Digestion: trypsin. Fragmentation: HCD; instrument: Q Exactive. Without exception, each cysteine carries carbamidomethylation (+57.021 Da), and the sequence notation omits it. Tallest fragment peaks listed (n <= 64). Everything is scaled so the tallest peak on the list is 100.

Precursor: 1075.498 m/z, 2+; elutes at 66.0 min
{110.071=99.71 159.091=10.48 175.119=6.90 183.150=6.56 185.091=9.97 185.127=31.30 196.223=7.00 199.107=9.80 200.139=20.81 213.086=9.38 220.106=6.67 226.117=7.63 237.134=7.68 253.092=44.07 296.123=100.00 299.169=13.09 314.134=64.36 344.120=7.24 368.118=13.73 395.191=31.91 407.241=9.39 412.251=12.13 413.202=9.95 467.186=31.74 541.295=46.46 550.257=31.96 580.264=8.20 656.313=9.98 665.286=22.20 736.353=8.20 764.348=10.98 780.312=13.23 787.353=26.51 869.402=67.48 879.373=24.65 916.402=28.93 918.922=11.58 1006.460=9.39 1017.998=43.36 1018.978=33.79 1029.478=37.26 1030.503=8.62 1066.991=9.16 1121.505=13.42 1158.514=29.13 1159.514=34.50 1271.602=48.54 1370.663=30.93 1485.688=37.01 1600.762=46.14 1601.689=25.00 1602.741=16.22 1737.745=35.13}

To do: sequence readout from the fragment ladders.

The neutral mass is 2148.981 Da for the 2+ precursor at m/z 1075.498.

Reading the y ions from the C-terminus, with water plus a proton (19.018) as the start:
y1 185.127: +166.109 = R(+10.01)
y2 299.169: +114.042 = N
y3 412.251: +113.082 = L/I
y4 541.295: +129.044 = E
y5 656.313: +115.018 = D
y6 787.353: +131.040 = M
y7 916.402: +129.049 = E
y8 1029.478: +113.076 = L/I
y9 1158.514: +129.036 = E
y10 1271.602: +113.088 = L/I
y11 1370.663: +99.061 = V
y12 1485.688: +115.025 = D
Beyond the last y ion, up to the whole peptide (MH+): 664.30 = a stretch of undetermined residues

b-ion series, N-terminus onward, starting at 1.007 (a proton):
b2 213.086: +212.079 = a gap that could be D + P
b3 314.134: +101.048 = T
b4 413.202: +99.068 = V
b5 550.257: +137.055 = H
b6 665.286: +115.029 = D
b7 780.312: +115.026 = D
b8 879.373: +99.061 = V
b10 1121.505: +242.132 = a gap that could be E + L/I, or K + N

These singly charged ions give only part of the sequence: [212.079 Da]TVHDDVLELEMDELNR(+10). Read L as L or I.

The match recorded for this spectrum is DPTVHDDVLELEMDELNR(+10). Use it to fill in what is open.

DP weighs 212.080, for the gap of 212.079.
Peptide mass: 2148.987 Da (calculated).

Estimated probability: 99%
Assignments:
- 296.123: b3-H2O
- 110.071: immonium H
- 869.402: y14^2
- 314.134: b3
- 1271.602: y10
- 541.295: y4
- 1600.762: y13
- 253.092: internal-HD
- 1017.998: y17^2
- 1029.478: y8
- 1485.688: y12
- 1159.514: y9 isotope
- 550.257: b5
- 395.191: b4-H2O
- 467.186: internal-VHDD
- 185.127: y1
- 1370.663: y11
- 1158.514: y9
- 916.402: y7
- 787.353: y6
- 879.373: b8
- 665.286: b6
- 368.118: internal-HDD
- 1121.505: b10
- 780.312: b7
- 299.169: y2
- 412.251: y3
- 918.922: y15^2
- 656.313: y5
- 185.091: a2
- 413.202: b4
- 199.107: internal-PT
- 213.086: b2
- 1066.991: precursor-NH3^2
- 237.134: internal-VH